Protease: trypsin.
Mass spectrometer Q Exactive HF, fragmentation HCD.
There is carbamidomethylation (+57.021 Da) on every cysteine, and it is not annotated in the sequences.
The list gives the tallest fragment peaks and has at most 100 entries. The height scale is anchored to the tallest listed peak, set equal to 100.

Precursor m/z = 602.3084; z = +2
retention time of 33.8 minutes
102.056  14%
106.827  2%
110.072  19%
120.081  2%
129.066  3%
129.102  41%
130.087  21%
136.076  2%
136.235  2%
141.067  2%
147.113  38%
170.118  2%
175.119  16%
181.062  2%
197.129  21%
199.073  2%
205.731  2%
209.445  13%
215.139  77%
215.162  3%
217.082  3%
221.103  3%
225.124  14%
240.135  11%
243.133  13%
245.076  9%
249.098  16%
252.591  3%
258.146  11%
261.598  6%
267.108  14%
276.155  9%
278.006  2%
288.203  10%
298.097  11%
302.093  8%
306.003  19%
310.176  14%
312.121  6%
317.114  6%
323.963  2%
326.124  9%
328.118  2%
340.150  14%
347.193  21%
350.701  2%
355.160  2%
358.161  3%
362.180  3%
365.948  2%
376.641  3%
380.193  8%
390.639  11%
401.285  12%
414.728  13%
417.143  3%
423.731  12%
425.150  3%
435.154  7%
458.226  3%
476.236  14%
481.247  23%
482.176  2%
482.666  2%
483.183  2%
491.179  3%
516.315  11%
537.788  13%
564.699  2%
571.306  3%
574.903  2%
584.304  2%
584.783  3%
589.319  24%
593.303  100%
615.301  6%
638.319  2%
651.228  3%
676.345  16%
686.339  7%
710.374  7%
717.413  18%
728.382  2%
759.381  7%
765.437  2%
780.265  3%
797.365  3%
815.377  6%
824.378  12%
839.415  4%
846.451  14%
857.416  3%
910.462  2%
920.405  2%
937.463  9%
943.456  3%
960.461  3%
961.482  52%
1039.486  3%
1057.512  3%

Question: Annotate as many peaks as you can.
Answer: a1 (102.056); y1-H2O (129.102); y1-NH3 (130.087); y1 (147.113); a2 (215.139); DE-CO internal (217.082); b2-H2O (225.124); b2 (243.133); DE internal (245.076); y2-H2O (258.146); y2 (276.155); b3-H2O (340.150); y3 (347.193); y6-NH3^2 (350.701); b3 (358.161); y7-H2O^2 (414.728); y7^2 (423.731); y4-H2O (458.226); y4 (476.236); y8^2 (481.247); y9^2 (537.788); y5-H2O (571.306); y5 (589.319); precursor-H2O^2 (593.303); b5 (615.301); b6-H2O (710.374); y6 (717.413); b6 (728.382); b7-H2O (839.415); y7 (846.451); b7 (857.416); y8 (961.482); b9-H2O (1039.486); b9 (1057.512)

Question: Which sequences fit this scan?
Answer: EIDEKLEAEK
Certainty: 99%
Not ruled out: none
Probable second peptide in the scan: HCHSEESNM(+15.99)CDLLR/3 at m/z 601.91, with y1 (175.119); y2 (288.203); b2 (298.097); y3 (401.285); b3 (435.154); y4 (516.315); b5 (651.228); y5 (676.345)